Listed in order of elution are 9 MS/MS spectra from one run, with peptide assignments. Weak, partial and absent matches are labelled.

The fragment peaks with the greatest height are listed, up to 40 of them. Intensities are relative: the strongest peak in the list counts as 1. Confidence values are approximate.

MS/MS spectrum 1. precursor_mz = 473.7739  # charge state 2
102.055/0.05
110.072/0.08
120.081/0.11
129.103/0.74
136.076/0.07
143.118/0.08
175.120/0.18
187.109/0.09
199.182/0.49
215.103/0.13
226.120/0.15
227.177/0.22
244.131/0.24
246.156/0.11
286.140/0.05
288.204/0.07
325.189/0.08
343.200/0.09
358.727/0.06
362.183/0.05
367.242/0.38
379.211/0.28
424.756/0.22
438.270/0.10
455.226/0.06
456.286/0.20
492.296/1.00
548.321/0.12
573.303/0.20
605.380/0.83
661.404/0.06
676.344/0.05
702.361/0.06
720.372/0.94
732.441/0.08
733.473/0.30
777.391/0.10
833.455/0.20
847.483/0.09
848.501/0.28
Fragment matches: nothing assigned
What it could be: no reliable match

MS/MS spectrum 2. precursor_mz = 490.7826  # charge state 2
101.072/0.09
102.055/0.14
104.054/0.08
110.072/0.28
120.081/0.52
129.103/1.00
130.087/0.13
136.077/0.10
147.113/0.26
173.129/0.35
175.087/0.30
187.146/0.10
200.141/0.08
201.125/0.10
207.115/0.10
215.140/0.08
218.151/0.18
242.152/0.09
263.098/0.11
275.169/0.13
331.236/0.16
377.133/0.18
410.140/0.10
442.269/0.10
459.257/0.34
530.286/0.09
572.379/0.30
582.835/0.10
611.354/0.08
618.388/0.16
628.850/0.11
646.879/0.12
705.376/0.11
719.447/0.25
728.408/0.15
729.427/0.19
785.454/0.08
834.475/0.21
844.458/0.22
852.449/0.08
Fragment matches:
102.055  imm(E)
129.103  y1-H2O
130.087  y1-NH3
136.077  imm(Y)
147.113  y1
852.449  y7
What it could be:
- KYVTERGK [50%]
- none of these [50%]
Apparently also in the isolation window: M[Oxidation]DFLQLAK (2+, m/z 491.26): y2 218.151, y3 331.236, b3 410.140, y5 572.379, y6 719.447, y7 834.475

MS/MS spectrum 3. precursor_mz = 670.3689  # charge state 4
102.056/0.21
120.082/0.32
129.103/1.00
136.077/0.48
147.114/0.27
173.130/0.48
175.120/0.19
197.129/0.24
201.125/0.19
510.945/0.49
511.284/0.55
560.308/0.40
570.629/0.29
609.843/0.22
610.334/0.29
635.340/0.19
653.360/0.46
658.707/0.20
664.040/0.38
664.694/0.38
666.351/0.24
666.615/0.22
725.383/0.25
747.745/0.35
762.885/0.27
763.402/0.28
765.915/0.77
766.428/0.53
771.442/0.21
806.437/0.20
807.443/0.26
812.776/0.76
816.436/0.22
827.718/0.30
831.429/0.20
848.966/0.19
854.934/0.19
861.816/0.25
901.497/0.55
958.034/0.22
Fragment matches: nothing assigned
What it could be: not identified

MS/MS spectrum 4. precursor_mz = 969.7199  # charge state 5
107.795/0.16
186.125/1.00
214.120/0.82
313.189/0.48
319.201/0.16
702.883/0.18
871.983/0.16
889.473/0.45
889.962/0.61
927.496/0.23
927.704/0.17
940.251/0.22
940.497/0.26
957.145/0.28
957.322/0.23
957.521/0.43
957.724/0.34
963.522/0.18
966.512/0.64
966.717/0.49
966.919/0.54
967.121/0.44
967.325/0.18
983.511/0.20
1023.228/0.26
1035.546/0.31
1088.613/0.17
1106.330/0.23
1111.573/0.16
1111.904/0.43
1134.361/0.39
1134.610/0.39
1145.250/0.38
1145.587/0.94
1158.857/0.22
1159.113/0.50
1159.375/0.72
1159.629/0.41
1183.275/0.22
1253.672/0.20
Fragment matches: nothing assigned
What it could be: no reliable match

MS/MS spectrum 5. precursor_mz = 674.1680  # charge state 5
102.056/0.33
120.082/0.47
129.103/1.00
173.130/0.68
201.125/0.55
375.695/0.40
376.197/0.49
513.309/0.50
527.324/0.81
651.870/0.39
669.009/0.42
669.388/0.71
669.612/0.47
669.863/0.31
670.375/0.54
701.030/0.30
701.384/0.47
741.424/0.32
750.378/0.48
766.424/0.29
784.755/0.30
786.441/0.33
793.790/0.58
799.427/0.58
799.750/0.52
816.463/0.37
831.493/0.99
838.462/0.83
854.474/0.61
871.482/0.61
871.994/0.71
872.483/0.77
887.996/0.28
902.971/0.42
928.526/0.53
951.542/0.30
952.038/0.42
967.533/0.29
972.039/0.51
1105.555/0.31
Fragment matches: nothing assigned
What it could be: unknown

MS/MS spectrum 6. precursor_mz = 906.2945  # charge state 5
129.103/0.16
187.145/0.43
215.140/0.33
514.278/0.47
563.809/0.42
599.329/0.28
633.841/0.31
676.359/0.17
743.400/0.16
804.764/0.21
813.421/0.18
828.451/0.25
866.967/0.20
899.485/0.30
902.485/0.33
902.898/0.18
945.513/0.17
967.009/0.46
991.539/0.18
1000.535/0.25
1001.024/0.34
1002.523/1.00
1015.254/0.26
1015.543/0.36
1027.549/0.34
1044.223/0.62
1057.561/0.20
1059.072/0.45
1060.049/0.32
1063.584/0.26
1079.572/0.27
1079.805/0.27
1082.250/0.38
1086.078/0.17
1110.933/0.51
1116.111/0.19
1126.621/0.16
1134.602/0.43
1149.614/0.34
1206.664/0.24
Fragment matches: nothing assigned
What it could be: unidentified

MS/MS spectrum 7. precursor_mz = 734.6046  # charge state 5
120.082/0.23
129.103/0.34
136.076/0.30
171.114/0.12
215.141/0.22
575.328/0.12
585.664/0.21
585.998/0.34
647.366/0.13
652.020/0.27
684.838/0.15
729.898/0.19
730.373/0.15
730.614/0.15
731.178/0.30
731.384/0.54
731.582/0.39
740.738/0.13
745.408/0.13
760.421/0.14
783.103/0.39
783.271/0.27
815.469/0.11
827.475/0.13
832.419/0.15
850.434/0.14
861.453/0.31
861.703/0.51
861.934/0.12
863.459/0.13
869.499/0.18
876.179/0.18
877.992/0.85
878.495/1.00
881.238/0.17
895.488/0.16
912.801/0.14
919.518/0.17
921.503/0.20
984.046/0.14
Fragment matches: nothing assigned
What it could be: unknown

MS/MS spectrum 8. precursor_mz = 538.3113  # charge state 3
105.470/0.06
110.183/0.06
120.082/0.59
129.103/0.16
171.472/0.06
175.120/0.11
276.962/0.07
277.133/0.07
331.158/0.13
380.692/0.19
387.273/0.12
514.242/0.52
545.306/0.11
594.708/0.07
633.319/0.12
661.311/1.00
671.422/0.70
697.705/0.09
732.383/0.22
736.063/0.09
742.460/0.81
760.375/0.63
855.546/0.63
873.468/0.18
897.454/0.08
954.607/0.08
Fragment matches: nothing assigned
What it could be: not identified
Seems to contain ions of: RGDGQFVLAGNIIVR (3+, m/z 538.98): y1 175.120, y3 387.273, y6 671.422, y7 742.460, b7 760.375, y8 855.546, y9 954.607

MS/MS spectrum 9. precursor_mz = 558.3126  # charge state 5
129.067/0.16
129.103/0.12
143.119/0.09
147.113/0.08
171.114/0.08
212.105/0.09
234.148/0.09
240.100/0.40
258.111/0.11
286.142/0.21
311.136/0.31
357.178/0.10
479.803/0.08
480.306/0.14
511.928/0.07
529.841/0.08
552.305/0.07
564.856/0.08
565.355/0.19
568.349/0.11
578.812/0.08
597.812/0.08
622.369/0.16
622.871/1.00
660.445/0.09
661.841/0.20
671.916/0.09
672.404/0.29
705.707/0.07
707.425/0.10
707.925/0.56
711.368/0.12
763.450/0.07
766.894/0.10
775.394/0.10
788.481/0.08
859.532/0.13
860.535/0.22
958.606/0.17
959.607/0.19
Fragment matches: nothing assigned
What it could be: unknown

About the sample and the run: Sample organism: Acididesulfobacillus acetoxydans. The peptides come from proteins digested with trypsin. Run on Orbitrap Exploris 480, fragmented with HCD.